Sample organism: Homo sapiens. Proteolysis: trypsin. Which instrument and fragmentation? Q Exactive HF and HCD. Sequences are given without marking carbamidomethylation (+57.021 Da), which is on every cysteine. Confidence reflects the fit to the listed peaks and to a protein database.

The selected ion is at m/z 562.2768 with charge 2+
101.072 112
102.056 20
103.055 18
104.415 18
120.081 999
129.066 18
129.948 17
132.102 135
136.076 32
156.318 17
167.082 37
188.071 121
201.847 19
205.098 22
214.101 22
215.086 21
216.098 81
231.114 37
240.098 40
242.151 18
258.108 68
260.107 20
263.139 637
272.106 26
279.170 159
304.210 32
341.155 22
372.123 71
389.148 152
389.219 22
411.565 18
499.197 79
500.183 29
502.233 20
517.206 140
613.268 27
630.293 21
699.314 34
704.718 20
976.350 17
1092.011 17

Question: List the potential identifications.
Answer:
#1 QMEQISQFL, 0.99

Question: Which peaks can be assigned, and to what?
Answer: 101.072 -> a1, 102.056 -> immonium E, 120.081 -> immonium F, 132.102 -> y1, 216.098 -> SQ internal, 240.098 -> EQ-H2O internal, 242.151 -> QI internal, 258.108 -> EQ internal, 260.107 -> b2, 279.170 -> y2, 372.123 -> b3-NH3, 389.148 -> b3, 389.219 -> y3-H2O, 499.197 -> b4-H2O, 500.183 -> b4-NH3, 502.233 -> MEQI internal, 517.206 -> b4, 613.268 -> b5-NH3, 630.293 -> b5, 699.314 -> b6-H2O

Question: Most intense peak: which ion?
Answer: For m/z 120.081, the assignment is immonium F: the immonium ion of phenylalanine.

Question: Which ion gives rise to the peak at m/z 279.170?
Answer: The identity of the m/z 279.170 peak is y2: the last 2 residues (FL), charge 1+.

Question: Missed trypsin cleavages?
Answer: No site was missed.

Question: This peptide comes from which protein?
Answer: Transgelin-2 (TAGLN2, P37802), residues 89 to 97; it is shared, with other genes numbering 1.